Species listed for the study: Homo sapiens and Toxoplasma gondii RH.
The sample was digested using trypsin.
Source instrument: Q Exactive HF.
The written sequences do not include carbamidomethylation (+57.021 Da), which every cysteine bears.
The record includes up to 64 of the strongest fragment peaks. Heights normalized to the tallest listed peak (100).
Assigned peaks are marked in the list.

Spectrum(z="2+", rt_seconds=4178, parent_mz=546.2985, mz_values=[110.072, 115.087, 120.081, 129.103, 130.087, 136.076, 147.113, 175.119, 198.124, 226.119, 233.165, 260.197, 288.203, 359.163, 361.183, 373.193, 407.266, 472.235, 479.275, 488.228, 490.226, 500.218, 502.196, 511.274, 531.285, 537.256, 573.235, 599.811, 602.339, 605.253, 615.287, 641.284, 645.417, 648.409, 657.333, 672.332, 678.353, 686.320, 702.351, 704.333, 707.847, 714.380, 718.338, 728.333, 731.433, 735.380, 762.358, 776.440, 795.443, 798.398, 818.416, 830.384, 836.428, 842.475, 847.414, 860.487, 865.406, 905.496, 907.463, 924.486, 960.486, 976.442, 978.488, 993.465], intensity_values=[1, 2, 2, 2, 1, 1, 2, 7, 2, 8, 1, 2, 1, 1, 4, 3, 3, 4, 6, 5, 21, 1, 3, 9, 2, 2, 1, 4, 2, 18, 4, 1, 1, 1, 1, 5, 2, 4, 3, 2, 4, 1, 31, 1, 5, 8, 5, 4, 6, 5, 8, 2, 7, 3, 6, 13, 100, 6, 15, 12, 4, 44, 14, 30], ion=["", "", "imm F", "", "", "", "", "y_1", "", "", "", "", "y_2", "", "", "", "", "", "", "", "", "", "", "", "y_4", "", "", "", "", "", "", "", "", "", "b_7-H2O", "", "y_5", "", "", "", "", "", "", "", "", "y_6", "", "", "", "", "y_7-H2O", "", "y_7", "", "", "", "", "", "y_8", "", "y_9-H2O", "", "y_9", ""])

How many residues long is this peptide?
Number of residues: 10.

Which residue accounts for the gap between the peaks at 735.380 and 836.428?
The residue matching the gap of 101.048 is threonine (T), residue mass 101.048.

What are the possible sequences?
IAATGFNELR
Match probability: 0.99
Looks chimeric with: APEM(+15.99)QIFLK (2+, m/z 546.80): 147.113: y_1, 260.197: y_2, 407.266: y_3, 573.235: b_5, 648.409: y_5, 686.320: b_6, 795.443: y_6, 924.486: y_7